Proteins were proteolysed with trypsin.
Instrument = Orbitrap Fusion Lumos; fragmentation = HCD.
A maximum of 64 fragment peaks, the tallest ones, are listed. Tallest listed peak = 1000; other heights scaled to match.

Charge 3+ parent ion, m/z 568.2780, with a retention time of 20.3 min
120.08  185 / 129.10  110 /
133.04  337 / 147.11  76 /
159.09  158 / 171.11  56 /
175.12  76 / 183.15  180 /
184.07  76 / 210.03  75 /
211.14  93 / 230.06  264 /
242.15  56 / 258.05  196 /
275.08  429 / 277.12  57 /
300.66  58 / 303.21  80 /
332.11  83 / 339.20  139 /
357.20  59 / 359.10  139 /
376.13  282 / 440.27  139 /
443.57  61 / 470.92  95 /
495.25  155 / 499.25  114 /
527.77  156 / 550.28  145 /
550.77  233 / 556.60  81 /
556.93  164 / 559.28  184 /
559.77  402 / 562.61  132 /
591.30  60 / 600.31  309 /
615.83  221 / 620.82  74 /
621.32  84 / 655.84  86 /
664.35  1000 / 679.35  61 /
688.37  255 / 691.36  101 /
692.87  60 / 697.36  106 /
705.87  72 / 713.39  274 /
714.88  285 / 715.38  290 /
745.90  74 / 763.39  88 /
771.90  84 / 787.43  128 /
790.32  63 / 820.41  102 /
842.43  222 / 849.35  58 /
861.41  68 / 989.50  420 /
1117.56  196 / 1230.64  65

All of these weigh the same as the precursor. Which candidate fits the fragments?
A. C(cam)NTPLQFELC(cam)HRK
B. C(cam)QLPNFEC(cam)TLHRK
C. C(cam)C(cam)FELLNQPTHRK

Candidate A, C(cam)NTPLQFELC(cam)HRK. Count of matched b and y ions: 19 for A, 4 for B and 4 for C.

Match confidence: confident, 99%
Fragment ions:
120.08,imm. F
129.10,y1-H2O
133.04,a1
147.11,y1
183.15,internal-PL-CO
211.14,internal-PL
242.15,internal-LQ
258.05,b2-NH3
275.08,b2
277.12,internal-FE
300.66,y4++
303.21,y2
339.20,internal-PLQ
357.20,y5++
359.10,b3-NH3
376.13,b3
440.27,y3
495.25,y7++
550.28,y8-H2O++
550.77,y8-NH3++
559.28,y8++
562.61,p-NH3+++
600.31,y4
615.83,y9++
655.84,y10-NH3++
664.35,y10++
705.87,y11-H2O++
713.39,y5
714.88,y11++
715.38,y11++ isotope
763.39,y12-NH3++
771.90,y12++
842.43,y6
989.50,y7
1117.56,y8
1230.64,y9